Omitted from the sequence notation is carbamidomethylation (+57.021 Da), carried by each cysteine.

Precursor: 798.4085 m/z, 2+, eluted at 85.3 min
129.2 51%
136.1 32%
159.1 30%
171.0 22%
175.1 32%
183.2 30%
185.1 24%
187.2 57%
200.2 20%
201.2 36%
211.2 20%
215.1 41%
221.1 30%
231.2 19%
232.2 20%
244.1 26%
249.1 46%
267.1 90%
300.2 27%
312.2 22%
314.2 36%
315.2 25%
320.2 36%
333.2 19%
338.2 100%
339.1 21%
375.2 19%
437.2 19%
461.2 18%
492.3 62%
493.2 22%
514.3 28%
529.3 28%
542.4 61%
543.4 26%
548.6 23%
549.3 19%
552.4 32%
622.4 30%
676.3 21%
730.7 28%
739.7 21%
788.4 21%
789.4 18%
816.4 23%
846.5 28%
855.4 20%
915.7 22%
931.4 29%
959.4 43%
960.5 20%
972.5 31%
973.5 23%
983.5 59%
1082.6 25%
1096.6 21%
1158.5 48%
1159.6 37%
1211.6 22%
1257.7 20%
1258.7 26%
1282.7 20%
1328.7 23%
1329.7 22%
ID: DVVAEVQTYVPGYR
Confidence: almost certain, 99%
Modifications: none; Precursor mass error: +2.1 ppm; Share of listed intensity explained: 31%; Cleavages seen: 9 of 13; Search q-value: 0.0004; From protein: Acetaldehyde dehydrogenase 2 (mhpF, A0R4S7); Position in protein: 225-238; Stretches of unproven order: D1-V2, T8-V10, P11-G12
Fragment matches: y1 175.1, y2 338.2, y4 492.3, y7 855.4, y8 983.5, y9 1082.6, y10 1211.6, y11 1282.7, b2 215.1, b3 314.2, b5 514.3, b12 1258.7, y2-H2O 320.2, a2 187.2, Y immonium 136.1, y4 iso1 493.2

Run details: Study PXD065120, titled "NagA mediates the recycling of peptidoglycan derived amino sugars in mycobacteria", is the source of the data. The analysed material came from Mycolicibacterium smegmatis. Experimental condition: material: whole cells; medium: Middlebrook 7H9; time: mid-exponential phase (OD600 0.8); genotype: nagA deletion mutant. The protease used was trypsin. Analysis was carried out on Orbitrap Fusion. Fragment masses are of low resolution, good to about 0.5 m/z.